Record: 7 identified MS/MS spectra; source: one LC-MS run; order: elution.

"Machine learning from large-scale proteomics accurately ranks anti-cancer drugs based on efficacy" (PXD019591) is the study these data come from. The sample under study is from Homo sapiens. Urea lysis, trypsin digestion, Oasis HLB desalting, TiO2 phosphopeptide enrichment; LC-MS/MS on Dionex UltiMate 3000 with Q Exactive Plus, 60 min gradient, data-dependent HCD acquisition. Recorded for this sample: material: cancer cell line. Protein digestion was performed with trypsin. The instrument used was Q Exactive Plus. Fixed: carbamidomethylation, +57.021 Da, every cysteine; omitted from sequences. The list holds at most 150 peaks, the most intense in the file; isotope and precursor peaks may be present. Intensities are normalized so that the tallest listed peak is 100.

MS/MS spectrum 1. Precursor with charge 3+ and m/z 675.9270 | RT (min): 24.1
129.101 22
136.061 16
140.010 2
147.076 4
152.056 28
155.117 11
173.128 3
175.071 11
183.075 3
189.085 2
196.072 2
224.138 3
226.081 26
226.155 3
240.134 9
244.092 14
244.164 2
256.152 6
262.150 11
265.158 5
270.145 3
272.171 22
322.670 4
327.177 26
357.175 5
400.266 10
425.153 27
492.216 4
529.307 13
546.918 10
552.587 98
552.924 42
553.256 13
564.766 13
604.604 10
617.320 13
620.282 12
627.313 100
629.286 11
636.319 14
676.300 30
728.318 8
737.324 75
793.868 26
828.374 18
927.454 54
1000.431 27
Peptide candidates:
#1 SSS(ph)ISEEKGDS(ph)DDEKPR - 0.85
#2 S(ph)SSISEEKGDS(ph)DDEKPR - 0.05
Formula: C73H122N22O41P2
Mass error: -1.1 ppm
From protein: Apoptotic chromatin condensation inducer in the nucleus (ACIN1, Q9UKV3)
Position in protein: 206-222
Measured neutral mass: 2024.759 Da
Marked peaks (best match):
147.076 → a2
175.071 → b2
226.155 → internal KP
244.092 → b3-H3PO4
256.152 → y4-H2O++
265.158 → y4++
272.171 → y2
322.670 → y5++
357.175 → b4-H3PO4
400.266 → y3
529.307 → y4
564.766 → y10-H3PO4++
627.313 → y5-NH3
629.286 → y11-H3PO4++
737.324 → y13-H3PO4++
793.868 → y14-H3PO4++
828.374 → y7-H3PO4
1000.431 → y9-H3PO4

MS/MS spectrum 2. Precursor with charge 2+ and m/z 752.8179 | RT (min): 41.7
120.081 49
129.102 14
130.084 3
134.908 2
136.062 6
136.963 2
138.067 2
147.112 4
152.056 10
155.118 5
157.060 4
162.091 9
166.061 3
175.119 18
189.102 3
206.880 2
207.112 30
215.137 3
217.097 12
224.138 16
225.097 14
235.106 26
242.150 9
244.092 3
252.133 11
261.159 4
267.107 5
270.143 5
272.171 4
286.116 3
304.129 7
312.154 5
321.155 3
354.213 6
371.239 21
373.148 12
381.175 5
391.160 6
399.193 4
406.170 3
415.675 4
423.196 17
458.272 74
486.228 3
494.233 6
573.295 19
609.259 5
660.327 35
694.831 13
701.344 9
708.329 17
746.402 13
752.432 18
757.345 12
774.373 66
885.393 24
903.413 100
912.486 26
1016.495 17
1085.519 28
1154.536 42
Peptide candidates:
#1 FSSS(ph)IENSDSPVR - 0.90
#2 FSS(ph)SIENSDSPVR - 0.10
Formula: C59H94N17O27P
Mass error: -2.0 ppm
From protein: Supervillin (SVIL, O95425)
Position in protein: 911-923
Measured neutral mass: 1503.621 Da
Marked peaks (best match):
120.081 → Imm-F
175.119 → y1
207.112 → a2
217.097 → b2-H2O
235.106 → b2
244.092 → internal EN
304.129 → b3-H2O
354.213 → y3-NH3
371.239 → y3
391.160 → b4-H3PO4
458.272 → y4
573.295 → y5
660.327 → y6
757.345 → y7-NH3
774.373 → y7
885.393 → y8-H2O
903.413 → y8
1016.495 → y9
1085.519 → y10-H3PO4

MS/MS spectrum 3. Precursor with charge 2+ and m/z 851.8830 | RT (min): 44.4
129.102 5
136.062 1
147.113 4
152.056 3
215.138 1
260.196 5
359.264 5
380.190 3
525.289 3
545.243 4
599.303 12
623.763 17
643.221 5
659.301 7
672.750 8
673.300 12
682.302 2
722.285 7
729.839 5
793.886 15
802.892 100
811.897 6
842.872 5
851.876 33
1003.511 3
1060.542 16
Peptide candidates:
#1 (pyro)-QNS(ph)LHGSFHSADVLK - 0.90
Formula: C71H108N21O26P
Mass error: +0.1 ppm
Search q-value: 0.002
From protein: BMP-2-inducible protein kinase (BMP2K, Q9NSY1)
Position in protein: 1105-1119
Measured neutral mass: 1701.751 Da
Marked peaks:
129.102 → y1-H2O
147.113 → y1
260.196 → y2
359.264 → y3
545.243 → b5-H3PO4
599.303 → y11++
623.763 → b12-H3PO4++
643.221 → b5
672.750 → b12++
673.300 → b13-H3PO4++
722.285 → b13++
729.839 → b14-H3PO4++
802.892 → p-H3PO4++
842.872 → p-H2O++
851.876 → p++
1003.511 → y9
1060.542 → y10

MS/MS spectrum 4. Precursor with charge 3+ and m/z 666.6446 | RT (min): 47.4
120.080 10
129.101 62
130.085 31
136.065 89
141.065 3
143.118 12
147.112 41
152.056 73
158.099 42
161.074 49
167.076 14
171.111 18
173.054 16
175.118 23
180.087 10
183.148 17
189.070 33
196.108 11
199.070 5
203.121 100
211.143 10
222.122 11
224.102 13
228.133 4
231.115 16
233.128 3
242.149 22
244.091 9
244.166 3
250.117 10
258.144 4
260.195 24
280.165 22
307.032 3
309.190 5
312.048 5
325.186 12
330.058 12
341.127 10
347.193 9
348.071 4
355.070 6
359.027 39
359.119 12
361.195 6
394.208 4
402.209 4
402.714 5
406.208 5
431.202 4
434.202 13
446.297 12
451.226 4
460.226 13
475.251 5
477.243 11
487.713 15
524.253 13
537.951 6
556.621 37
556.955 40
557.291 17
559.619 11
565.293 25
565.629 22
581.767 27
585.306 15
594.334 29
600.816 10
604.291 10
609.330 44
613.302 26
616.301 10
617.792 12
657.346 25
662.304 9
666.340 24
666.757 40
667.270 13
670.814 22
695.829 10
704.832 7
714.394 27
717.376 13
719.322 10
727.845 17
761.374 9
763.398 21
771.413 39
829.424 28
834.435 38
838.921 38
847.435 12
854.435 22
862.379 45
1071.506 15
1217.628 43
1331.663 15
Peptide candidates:
#1 GMTS(ph)PINPYKDHMSVLK - 0.90
#2 GMT(ph)SPINPYKDHMSVLK - 0.10
Formula: C84H137N22O28PS2
Mass error: -1.6 ppm
From protein: Zinc finger E-box-binding homeobox 2 (ZEB2, O60315)
Position in protein: 644-660
Measured neutral mass: 1996.912 Da
Marked peaks (best match):
129.101 → y1-H2O
130.085 → y1-NH3
147.112 → y1
161.074 → a2
189.070 → b2
260.195 → y2
280.165 → y5-H2O++
325.186 → internal PIN
406.208 → y7-H2O++
446.297 → y4
585.306 → internal PINPY
600.816 → y10-NH3++
609.330 → y10++
657.346 → y11-H2O++
662.304 → b12-H3PO4++
714.394 → y6
727.845 → b13-H3PO4++
771.413 → y13++
829.424 → y7
1071.506 → b10-H3PO4
1217.628 → y10
1331.663 → y11

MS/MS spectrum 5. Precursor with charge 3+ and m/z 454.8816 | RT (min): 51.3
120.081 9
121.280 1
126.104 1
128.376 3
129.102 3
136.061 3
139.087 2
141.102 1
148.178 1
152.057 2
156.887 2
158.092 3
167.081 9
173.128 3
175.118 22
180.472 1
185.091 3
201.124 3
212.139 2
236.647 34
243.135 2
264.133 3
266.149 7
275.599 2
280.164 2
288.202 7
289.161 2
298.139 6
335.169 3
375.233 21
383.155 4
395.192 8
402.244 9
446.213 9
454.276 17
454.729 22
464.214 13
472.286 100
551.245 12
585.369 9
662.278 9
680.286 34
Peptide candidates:
#1 SES(ph)PPAELPSLR - 0.85
#2 S(ph)ESPPAELPSLR - 0.10
Formula: C55H92N15O23P
Mass error: +0.1 ppm
From protein: E3 ubiquitin-protein ligase TRIP12 (TRIP12, Q14669)
Position in protein: 310-321
Measured neutral mass: 1361.623 Da
Marked peaks (best match):
158.092 → y1-NH3
167.081 → internal PS-H2O
173.128 → internal SL-CO
175.118 → y1
185.091 → internal PS
201.124 → internal SL
236.647 → y4++
243.135 → internal EL
266.149 → internal PPA
288.202 → y2
298.139 → internal PAE
375.233 → y3
383.155 → b4-H3PO4
395.192 → internal PPAE
454.276 → y4-H2O
472.286 → y4
551.245 → b6-H3PO4
585.369 → y5
680.286 → b7-H3PO4

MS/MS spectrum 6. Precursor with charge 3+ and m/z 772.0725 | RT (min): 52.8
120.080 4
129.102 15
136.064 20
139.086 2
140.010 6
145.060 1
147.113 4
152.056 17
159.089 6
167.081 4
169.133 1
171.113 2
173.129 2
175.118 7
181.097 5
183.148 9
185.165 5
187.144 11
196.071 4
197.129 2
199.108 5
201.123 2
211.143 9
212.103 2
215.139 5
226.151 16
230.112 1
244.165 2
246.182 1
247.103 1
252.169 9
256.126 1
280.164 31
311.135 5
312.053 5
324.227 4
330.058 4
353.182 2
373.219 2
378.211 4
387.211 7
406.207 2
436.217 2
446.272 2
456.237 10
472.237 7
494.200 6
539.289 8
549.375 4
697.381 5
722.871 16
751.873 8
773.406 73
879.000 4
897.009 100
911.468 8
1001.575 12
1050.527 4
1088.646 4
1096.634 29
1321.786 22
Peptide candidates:
#1 GSS(ph)PLPTATTPKPLIPTEASIR - 0.85
Formula: C99H169N26O35P
Mass error: -1.1 ppm
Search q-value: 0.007
From protein: Protein misato homolog 1 (MSTO1, Q9BUK6)
Position in protein: 141-162
Measured neutral mass: 2313.196 Da
Marked peaks:
145.060 → b2
175.118 → y1
311.135 → b4-H3PO4
324.227 → internal PLI
387.211 → y7++
446.272 → y4
472.237 → internal PTATT
549.375 → internal PKPLI
897.009 → y17++
1096.634 → y10
1321.786 → y12

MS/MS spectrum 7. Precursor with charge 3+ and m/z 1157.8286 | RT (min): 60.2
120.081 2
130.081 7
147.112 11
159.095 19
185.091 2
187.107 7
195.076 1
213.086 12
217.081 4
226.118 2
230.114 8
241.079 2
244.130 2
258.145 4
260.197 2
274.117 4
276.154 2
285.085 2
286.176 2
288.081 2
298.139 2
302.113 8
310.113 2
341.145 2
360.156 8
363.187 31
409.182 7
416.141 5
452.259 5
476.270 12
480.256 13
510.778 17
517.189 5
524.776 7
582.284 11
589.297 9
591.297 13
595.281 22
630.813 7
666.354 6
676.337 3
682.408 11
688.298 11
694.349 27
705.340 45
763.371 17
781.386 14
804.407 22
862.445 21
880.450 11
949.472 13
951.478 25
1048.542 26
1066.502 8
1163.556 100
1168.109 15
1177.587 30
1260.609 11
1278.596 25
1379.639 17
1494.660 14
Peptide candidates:
#1 SVVGHDVSVS(ph)VETQGDDWDTDPDFVNDISEK - 0.98
Formula: C144H216N37O61P
Mass error: -1.0 ppm
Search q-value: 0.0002
From protein: Hematopoietic lineage cell-specific protein (HCLS1, P14317)
Position in protein: 4-34
Measured neutral mass: 3470.464 Da
Marked peaks:
120.081 → Imm-F
147.112 → y1
185.091 → internal DP-CO
187.107 → b2
213.086 → internal DP
217.081 → internal DT
230.114 → internal TQ
258.145 → y2-H2O
274.117 → internal DW-CO
276.154 → y2
286.176 → b3
288.081 → internal GDD
302.113 → internal DW
310.113 → internal GHD
360.156 → internal PDF
363.187 → y3
409.182 → internal VGHD
416.141 → internal QGDD
452.259 → a5
476.270 → y4
480.256 → b5
524.776 → b11-H3PO4++
582.284 → y10++
589.297 → b12-H3PO4++
591.297 → y5
595.281 → b6
666.354 → a7
676.337 → b7-H2O
694.349 → b7
705.340 → y6
763.371 → b8-H2O
781.386 → b8
804.407 → y7
862.445 → b9-H2O
880.450 → b9
949.472 → b10-H3PO4
951.478 → y8
1048.542 → b11-H3PO4
1066.502 → y9
1163.556 → y10
1177.587 → b12-H3PO4
1379.639 → y12
1494.660 → y13